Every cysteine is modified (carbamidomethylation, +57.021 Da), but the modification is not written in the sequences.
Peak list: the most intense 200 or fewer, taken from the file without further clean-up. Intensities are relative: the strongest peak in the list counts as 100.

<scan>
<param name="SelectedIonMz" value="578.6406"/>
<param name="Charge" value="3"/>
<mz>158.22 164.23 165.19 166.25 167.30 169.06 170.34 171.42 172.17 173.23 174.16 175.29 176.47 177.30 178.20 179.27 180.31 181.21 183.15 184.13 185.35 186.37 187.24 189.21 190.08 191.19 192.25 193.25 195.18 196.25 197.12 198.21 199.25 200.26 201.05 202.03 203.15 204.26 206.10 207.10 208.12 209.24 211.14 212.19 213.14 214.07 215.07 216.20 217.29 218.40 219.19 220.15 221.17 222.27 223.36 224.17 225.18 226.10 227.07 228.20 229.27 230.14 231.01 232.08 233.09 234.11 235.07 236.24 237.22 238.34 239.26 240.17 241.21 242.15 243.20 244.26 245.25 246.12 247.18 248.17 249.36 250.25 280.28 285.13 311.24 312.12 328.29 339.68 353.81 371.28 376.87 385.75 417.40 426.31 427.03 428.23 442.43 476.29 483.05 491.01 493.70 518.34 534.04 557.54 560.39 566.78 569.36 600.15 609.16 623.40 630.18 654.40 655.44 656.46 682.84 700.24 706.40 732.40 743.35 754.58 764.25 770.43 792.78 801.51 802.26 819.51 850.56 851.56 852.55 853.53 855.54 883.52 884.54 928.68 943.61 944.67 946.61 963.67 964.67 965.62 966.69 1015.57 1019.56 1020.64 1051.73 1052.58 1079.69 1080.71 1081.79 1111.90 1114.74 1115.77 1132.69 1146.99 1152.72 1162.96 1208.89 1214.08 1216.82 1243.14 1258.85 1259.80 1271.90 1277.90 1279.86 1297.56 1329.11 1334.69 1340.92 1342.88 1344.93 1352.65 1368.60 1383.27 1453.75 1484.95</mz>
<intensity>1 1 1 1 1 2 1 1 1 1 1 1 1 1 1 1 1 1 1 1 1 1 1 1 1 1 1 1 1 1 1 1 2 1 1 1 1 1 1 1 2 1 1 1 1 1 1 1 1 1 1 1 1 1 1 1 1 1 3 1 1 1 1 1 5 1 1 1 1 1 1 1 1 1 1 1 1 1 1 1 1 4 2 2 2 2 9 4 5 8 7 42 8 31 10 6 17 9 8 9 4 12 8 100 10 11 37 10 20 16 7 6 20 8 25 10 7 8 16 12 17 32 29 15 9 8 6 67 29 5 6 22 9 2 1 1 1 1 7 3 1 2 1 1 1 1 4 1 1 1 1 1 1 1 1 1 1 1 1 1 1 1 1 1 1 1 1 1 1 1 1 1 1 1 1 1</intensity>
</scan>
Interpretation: SR[+6.0201]PEFM[+15.9949]LPVHFYGK[+4.0251]
Estimated probability: 99%
Could also be: none in contention
Modifications: a heavy SILAC label on R2, oxidation on M6 and a SILAC label on K14 | Chemical formula: C75[13C]6H114[2H]4N20O20S | Mass error: -0.3 ppm | Explained intensity: 60% | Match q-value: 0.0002 | Organism: Homo sapiens
Interpreted peaks: 208.12 -> y2; 371.28 -> y3; 518.34 -> y4; 655.44 -> y5; 328.29 -> y5^2; 754.58 -> y6; 851.56 -> y7; 426.31 -> y7^2; 964.67 -> y8; 483.05 -> y8^2; 630.18 -> y10^2; 743.35 -> y12^2; 250.25 -> b2; 476.29 -> b4; 623.40 -> b5; 770.43 -> b6; 385.75 -> b6^2; 883.52 -> b7; 442.43 -> b7^2; 491.01 -> b8^2; 1079.69 -> b9; 609.16 -> b10^2; 682.84 -> b11^2; 764.25 -> b12^2; 792.78 -> b13^2; 417.40 -> y7-18^2; 600.15 -> b10-18^2; 656.46 -> y5 13C; 852.55 -> y7 13C; 884.54 -> b7 13C; 965.62 -> y8 13C; 1080.71 -> b9 13C

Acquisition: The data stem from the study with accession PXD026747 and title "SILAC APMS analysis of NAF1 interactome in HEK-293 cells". Material from Homo sapiens was analysed. Experimental condition: strain: Flp-In T-REx 293; material: cells; time: 3 h induction. Proteins were digested with trypsin. Data acquired on LTQ Orbitrap Elite. MS2 resolution: low (0.5 m/z tolerance).